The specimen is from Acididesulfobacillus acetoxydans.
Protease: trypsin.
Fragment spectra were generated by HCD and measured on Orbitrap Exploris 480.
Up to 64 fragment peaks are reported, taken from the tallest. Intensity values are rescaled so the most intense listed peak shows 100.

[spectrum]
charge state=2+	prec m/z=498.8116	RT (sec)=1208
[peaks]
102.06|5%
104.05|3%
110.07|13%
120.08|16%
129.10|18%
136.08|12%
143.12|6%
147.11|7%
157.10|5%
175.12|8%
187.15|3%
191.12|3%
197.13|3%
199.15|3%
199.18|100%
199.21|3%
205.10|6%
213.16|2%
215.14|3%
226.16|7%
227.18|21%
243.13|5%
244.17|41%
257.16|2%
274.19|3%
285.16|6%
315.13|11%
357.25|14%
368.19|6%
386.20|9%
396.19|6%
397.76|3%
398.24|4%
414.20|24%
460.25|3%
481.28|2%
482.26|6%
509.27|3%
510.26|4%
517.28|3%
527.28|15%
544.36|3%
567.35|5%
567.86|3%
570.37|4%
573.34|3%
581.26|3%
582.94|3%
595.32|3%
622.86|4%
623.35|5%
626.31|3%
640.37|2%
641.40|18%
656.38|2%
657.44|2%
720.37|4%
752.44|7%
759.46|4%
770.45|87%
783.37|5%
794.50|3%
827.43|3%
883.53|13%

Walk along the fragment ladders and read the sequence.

Precursor record: m/z 498.8116 | charge 2+ | neutral mass 995.609 Da.

Start at 19.018 (water plus a proton) and follow the y series from the C-terminus:
y1 147.11: +128.09 = K
y2 244.17: +97.06 = P
y3 357.25: +113.08 = L/I
y5 570.37: +213.12 = a gap that could be G + R, or N + V
y6 641.40: +71.03 = A
y7 770.45: +129.05 = E
y8 883.53: +113.08 = L/I
What remains between the final y ion and the whole peptide (MH+)? 113.09 = L/I

b series, read from the N-terminus, starting from a proton (1.007):
b2 227.18: +226.17 = perhaps L/I + L/I
b 640.37: +413.19 = an unresolved gap
What remains between the final b ion and the whole peptide (MH+, less water)? 338.24 = an unresolved gap

The steps fix LLEA{213.12}LPK, where a mass stands for residues that they leave open. L stands for leucine or isoleucine, which have the same mass.

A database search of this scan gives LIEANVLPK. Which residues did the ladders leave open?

213.12: NV, 213.111 by calculation
Whole peptide: calculated 995.602 Da, measured 995.609.

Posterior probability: 99%
Fragment ions:
m/z 102.06: E immonium
m/z 129.10: y1-H2O
m/z 147.11: y1
m/z 199.18: a2
m/z 213.16: internal-VL
m/z 215.14: internal-IE-CO
m/z 226.16: y2-H2O
m/z 227.18: b2
m/z 243.13: internal-IE
m/z 244.17: y2
m/z 285.16: internal-ANV
m/z 315.13: internal-EAN
m/z 357.25: y3
m/z 398.24: internal-ANVL
m/z 414.20: internal-EANV
m/z 570.37: y5
m/z 623.35: b6-NH3
m/z 640.37: b6
m/z 641.40: y6
m/z 752.44: y7-H2O
m/z 770.45: y7
m/z 883.53: y8